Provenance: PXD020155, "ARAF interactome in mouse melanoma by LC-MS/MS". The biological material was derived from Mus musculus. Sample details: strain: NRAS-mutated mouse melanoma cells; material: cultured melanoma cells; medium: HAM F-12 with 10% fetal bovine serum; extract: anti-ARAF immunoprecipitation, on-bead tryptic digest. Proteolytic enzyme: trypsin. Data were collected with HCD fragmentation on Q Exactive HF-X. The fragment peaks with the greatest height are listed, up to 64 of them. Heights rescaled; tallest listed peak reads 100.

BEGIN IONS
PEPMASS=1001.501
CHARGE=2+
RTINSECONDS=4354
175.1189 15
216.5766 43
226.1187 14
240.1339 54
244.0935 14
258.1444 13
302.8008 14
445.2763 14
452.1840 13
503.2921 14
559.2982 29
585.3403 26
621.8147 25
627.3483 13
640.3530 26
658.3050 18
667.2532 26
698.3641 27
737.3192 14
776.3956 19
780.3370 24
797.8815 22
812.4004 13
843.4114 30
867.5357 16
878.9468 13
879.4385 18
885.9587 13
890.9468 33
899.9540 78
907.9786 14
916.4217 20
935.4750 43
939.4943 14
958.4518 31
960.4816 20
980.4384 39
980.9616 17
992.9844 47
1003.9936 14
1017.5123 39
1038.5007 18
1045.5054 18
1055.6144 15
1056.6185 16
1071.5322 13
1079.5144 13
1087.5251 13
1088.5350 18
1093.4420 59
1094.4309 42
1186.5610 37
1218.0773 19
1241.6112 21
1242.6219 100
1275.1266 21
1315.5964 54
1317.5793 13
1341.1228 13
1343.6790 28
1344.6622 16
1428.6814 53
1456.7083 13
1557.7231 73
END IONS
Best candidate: IERLDTDDLDEIEKIAN
ID confidence: 0.99
Alternative assignments: -
PTMs: none
Chemical formula: C84H140N22O34
Monoisotopic mass: 2000.9902 Da
Matched intensity: 32%
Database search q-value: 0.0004
Order not fixed by the main ion series: I1-D5, T6-D7, K14-I15
What each peak is:
mz,ion
445.2763,y4
627.3483,b5
658.3050,b11++
843.4114,b7
890.9468,b15-H2O++
899.9540,b15++
935.4750,b16++
958.4518,b8
992.9844,precursor-NH3++
1071.5322,b9
1186.5610,b10
1315.5964,b11
1428.6814,b12
1557.7231,b13